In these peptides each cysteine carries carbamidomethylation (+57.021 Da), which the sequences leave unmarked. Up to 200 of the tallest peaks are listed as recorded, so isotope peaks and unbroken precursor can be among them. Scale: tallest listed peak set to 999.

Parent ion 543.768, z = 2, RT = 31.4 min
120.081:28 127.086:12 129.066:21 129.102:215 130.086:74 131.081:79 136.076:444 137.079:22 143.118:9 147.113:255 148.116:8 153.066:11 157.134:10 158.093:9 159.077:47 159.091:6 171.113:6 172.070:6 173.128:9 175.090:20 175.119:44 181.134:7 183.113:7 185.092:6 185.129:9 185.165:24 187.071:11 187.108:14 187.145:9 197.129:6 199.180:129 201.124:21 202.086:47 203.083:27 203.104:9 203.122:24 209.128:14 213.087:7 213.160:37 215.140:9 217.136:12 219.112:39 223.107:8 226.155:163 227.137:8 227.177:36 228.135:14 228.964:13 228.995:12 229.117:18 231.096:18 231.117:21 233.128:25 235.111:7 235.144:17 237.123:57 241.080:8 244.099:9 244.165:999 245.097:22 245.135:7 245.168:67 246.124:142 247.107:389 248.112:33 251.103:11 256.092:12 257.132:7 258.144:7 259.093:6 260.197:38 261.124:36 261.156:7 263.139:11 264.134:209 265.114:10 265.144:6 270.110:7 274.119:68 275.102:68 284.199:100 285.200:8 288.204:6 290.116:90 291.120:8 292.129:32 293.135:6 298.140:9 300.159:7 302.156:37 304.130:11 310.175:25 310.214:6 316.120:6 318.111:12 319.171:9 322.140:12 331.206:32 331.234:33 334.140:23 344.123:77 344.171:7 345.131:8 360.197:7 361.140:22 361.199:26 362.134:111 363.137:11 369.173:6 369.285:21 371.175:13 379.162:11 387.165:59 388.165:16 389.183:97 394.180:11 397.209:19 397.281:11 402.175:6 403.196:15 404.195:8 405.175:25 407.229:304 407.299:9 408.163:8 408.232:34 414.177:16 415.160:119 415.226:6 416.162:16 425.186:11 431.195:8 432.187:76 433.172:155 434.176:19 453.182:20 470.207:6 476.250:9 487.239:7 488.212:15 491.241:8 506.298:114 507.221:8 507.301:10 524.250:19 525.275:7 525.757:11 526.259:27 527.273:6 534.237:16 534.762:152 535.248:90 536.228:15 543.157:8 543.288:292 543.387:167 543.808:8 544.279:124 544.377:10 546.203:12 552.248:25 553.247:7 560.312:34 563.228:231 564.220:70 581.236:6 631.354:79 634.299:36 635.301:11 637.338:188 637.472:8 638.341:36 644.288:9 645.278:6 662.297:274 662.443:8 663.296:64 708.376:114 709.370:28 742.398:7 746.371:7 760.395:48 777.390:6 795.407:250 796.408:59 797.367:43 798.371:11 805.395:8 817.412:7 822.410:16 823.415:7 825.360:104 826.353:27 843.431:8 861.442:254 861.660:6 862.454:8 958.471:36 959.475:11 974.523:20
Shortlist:
1) QYSAMVYPK, probability 0.99
Modifications: none
Elemental formula: C50H75N11O14S
Intensity explained: 59%
Bond coverage: 8 of 8
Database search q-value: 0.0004
Measured neutral mass: 1085.521 Da
Stretches of unproven order: none
Assigned peaks: y1-18 at 129.102 | y1-17 at 130.086 | internal SA-28 at 131.081 | immonium Y at 136.076 | immonium Y isotope at 137.079 | y1 at 147.113 | y1 isotope at 148.116 | internal SA at 159.077 | internal AM-28 at 175.090 | internal AM at 203.083 | internal MV-28 at 203.122 | internal YS-28 at 223.107 | y2-18 at 226.155 | y2-17 at 227.137 | internal MV at 231.117 | internal YP-28 at 233.128 | internal VY-28 at 235.144 | y2 at 244.165 | y2 isotope at 245.168 | internal YS at 251.103 | internal YP at 261.124 | internal VY at 263.139 | a2 at 264.134 | b2-18 at 274.119 | b2-17 at 275.102 | internal SAM at 290.116 | internal SAM isotope at 291.120 | b2 at 292.129 | b2 isotope at 293.135 | internal YSA-18 at 304.130 | y5^2 at 319.171 | internal YSA at 322.140 | b3-17 at 362.134 | b3-17 isotope at 363.137 | b3 at 379.162 | internal SAMV at 389.183 | internal MVY at 394.180 | y3 at 407.229 | y3 isotope at 408.232 | b4-18 at 432.187 | b4-17 at 433.172 | b4-17 isotope at 434.176 | internal YSAM at 453.182 | y4 at 506.298 | y4 isotope at 507.301 | p-18^2 at 534.762 | a5 at 553.247 | b5-18 at 563.228 | b5 at 581.236 | y5 at 637.338 | y5 isotope at 638.341 | b6-18 at 662.297 | b6-18 isotope at 663.296 | y6 at 708.376 | y7-18 at 777.390 | y7 at 795.407 | y7 isotope at 796.408 | b7-18 at 825.360 | y8 at 958.471 | y8 isotope at 959.475

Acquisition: The sample: organism: Metallosphaera javensis and Candidatus Micrarchaeota ARM-1; material: whole cells; treatment: co-culture with symbiont ARM-1. The digest was prepared with trypsin. The mass spectrometer used was Orbitrap Exploris 480, with HCD as the fragmentation method.